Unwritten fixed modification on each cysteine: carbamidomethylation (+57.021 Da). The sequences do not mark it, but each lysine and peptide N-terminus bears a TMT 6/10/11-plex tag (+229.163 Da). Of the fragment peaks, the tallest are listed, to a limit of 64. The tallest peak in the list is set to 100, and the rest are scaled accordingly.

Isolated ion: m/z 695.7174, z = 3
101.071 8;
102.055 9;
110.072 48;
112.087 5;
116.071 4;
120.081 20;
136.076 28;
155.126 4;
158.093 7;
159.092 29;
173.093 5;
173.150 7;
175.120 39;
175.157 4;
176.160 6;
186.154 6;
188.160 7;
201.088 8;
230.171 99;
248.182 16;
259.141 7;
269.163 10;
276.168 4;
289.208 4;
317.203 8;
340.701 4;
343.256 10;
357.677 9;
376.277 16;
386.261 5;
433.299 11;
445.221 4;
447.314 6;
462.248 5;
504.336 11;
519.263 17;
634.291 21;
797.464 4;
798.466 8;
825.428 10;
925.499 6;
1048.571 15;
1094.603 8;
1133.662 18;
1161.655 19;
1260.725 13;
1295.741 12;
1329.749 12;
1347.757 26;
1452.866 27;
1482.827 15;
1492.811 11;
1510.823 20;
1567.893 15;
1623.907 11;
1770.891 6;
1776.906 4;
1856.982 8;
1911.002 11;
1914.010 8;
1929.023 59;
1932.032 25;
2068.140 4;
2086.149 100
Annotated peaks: y_1 +R 175.12, y_2 +T 276.17, y_3 +W 462.25, y_6 +SYL 825.43, y_9 +GIV 1094.60, b_1 +S 317.20, b_3 +SD 519.26, b_4 +D 634.29, b_6 +KG 1048.57, b_7 +I 1161.66, b_8 +V 1260.73, b_9 +S 1347.76, b_10 +Y 1510.82, b_11 +L 1623.91, y_1-NH3 158.09, y_2-NH3 259.14, y_3-NH3 445.22, b_9-H2O 1329.75, b_10-H2O 1492.81, a_1 289.21, a_7 1133.66, a_10 1482.83, imm R-NH3 112.09, imm Y 136.08, imm W 159.09, intact tag 230.17
First choice: SSDDKGIVSYLWTR 0.99
Formula: C88[13C]8H151N21[15N]2O28; Calculated mass: 2084.1308 Da; Error: -0.2 ppm; Intensity explained: 46%; Cleavages seen: 12 of 13; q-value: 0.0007; Protein: Dyslexia-associated protein KIAA0319-like protein (KIAA0319L, Q8IZA0); Measured neutral mass: 2084.130 Da

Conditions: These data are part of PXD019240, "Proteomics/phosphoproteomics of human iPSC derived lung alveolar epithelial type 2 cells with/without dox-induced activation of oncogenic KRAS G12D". Biological source: Homo sapiens. Sample details: strain: iPSC line with NKX2-1 GFP and SFTPC tdTomato reporters; material: iPSC-derived alveolar epithelial type 2 cells; genotype: doxycycline-inducible KRAS G12D in AAVS1; extract: whole proteome; tmt mix: doxycycline vs vehicle. Digestion: trypsin. Run on Q Exactive HF-X. Fragments with a clear isotope pattern were recalculated as singly charged ions.